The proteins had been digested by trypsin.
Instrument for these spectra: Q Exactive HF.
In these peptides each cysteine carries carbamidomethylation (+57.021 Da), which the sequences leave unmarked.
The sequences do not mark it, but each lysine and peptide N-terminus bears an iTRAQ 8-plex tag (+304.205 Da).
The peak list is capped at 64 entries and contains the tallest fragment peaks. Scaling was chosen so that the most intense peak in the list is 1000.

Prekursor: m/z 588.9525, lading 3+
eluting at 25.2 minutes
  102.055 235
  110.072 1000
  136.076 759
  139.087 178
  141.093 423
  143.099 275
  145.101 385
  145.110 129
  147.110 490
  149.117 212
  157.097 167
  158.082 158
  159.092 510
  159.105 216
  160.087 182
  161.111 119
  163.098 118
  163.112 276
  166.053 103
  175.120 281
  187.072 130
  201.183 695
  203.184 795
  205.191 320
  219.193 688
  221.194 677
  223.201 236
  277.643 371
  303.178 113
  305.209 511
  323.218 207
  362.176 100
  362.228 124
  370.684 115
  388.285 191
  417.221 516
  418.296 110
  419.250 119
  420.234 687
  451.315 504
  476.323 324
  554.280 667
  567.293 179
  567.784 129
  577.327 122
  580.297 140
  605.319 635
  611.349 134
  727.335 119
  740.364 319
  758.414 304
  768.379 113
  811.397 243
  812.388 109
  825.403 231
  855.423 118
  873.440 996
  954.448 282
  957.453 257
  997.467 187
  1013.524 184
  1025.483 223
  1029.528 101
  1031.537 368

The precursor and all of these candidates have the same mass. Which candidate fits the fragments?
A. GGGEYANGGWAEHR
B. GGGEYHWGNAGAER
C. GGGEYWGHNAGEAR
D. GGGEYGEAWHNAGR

D
Number of matched b and y ions: 7 for A, 6 for B, 7 for C and 15 for D.

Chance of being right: 99%
Fragment matches:
  102.06 Imm-E
  110.07 Imm-H
  136.08 Imm-Y
  159.09 Imm-W
  175.12 y1
  277.64 y5^2+
  303.18 y3
  370.68 y6^2+
  417.22 y4
  419.25 b2
  554.28 y5
  577.33 a4
  605.32 b4
  740.36 y6
  768.38 b5
  811.40 y7
  825.40 b6
  954.45 b7
  997.47 y9
  1025.48 b8